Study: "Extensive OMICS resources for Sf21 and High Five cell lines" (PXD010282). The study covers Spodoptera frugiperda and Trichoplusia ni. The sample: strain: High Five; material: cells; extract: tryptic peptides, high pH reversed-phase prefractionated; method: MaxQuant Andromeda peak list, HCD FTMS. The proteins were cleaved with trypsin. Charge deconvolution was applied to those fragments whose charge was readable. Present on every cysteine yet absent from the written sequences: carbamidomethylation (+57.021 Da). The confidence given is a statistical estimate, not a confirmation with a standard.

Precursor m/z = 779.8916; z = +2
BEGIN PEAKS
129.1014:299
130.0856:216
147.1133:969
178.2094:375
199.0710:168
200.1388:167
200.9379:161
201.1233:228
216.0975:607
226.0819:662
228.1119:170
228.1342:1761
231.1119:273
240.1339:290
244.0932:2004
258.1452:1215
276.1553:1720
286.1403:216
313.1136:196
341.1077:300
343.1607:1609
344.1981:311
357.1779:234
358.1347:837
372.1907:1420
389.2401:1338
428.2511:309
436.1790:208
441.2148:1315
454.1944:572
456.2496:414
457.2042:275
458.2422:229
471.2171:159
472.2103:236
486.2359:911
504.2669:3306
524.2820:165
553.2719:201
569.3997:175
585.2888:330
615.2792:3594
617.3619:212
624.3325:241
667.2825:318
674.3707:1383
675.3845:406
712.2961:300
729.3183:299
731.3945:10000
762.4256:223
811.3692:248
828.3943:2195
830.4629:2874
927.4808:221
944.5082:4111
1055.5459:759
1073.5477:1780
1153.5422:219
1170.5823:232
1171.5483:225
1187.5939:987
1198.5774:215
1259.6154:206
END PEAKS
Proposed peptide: [-17.0265]-QFLNENVGGIDIEK
Reliability: 99%
PTMs: cyclisation to pyroglutamate on the N-terminus
Formula: C69H107N17O24
Precursor error: +0.7 ppm
Bond coverage: 10 of 13
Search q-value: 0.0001
Assignments:
731.3945	y7
944.5082	y9
615.2792	b5
504.2669	y4
830.4629	y8
828.3943	b7
244.0932	NE internal
1073.5477	y10
228.1342	LN internal
276.1553	y2
343.1607	ENV internal
372.1907	b3
674.3707	y6
389.2401	y3
258.1452	y2-H2O
1187.5939	y11
147.1133	y1
486.2359	b4
358.1347	NEN internal
1055.5459	y10-H2O
226.0819	NE-H2O internal
216.0975	NE-CO internal
585.2888	y11-H2O++
344.1981	a3
712.2961	b6-NH3
129.1014	y1-H2O
729.3183	b6
457.2042	NENV internal
231.1119	a2
811.3692	b7-NH3
357.1779	LNE internal
458.2422	a4
927.4808	y9-NH3
286.1403	GID internal
130.0856	y1-NH3
200.1388	LN-CO internal
471.2171	LNEN internal